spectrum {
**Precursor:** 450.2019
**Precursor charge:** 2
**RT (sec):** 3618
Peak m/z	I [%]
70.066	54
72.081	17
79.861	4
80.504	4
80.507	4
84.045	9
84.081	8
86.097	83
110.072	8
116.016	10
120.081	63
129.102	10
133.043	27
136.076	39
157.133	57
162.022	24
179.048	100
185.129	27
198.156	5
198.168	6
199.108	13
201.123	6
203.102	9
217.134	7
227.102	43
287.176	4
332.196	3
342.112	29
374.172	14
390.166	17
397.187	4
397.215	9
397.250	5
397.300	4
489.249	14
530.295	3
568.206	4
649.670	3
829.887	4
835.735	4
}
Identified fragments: {"y1+": 179.048, "y2+": 342.112, "y4+": 568.206, "b2+": 185.129, "b3+": 332.196, "a2+": 157.133, "int PE-CO": 199.108, "int PE": 227.102, "int FPE": 374.172, "int PEY": 390.166, "imm. P": 70.066, "imm. E-H2O": 84.045, "imm. L/I": 86.097, "imm. F": 120.081, "imm. C(cam)": 133.043, "imm. Y": 136.076}
Peptide matches:
#1 ALFPEYC(cam)	strong, 90%
Error: -0.3 ppm
Intensity explained: 77%
Cleavages seen: 4 of 6
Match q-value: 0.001
Organism: Schistosoma mansoni
Residues the ladder does not order: A1-L2, P4-E5

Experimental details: The sample was obtained from Schistosoma mansoni. The study maps the proteins of the esophagus and gut of adult Schistosoma mansoni to find vaccine candidates targeted by protective immunity. Dissected esophageal fragments and male heads were compared by shotgun proteomics with the posterior third of the male body, used as a reference proteome for relative quantification. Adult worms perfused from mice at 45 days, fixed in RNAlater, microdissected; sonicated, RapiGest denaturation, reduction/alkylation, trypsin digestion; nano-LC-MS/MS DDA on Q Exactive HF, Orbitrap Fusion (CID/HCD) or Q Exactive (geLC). The sample: material: esophageal fragment; time: adult, 45 days after mouse infection. For digestion, trypsin was used.